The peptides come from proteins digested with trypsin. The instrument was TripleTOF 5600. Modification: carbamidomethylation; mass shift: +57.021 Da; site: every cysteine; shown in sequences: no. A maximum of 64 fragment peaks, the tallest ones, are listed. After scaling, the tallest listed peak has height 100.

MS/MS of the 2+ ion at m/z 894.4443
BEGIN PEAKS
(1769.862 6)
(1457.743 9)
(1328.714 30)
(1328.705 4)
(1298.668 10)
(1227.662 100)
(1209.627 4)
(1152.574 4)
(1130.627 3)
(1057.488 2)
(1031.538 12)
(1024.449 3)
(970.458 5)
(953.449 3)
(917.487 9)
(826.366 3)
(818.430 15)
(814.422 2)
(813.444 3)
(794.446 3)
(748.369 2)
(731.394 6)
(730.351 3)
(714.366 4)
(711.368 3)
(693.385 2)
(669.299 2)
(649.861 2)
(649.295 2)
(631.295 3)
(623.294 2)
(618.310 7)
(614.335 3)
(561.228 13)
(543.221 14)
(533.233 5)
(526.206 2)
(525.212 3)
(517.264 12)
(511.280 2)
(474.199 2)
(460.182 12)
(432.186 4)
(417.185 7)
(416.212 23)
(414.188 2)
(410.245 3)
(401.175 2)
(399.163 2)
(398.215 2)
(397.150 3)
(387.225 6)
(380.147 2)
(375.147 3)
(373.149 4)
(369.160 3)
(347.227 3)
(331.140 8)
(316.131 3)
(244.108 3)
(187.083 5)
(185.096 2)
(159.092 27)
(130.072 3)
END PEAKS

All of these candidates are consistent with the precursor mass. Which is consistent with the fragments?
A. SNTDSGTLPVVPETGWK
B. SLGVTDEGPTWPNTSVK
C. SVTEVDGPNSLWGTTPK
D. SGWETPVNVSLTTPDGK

D; SGWETPVNVSLTTPDGK.

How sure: 99%
Annotation:
y12 1227.662
imm. W 159.092
y4 416.212
y8 818.430
b5-H2O 543.221
b5 561.228
b4 460.182
y10 1031.538
y5 517.264
y14 1457.743
y9 917.487
b3 331.140
y6 618.310
y7 731.394
b9 970.458
a5 533.233
a4 432.186
b11-H2O 1152.574
y13 1328.705
y12-H2O 1209.627
int(GWE) 373.149
y7-NH3 714.366
int(WE) 316.131
y12^2 614.335
y11 1130.627
int(GW) 244.108
b9-NH3 953.449
b10 1057.488
int(GWET) 474.199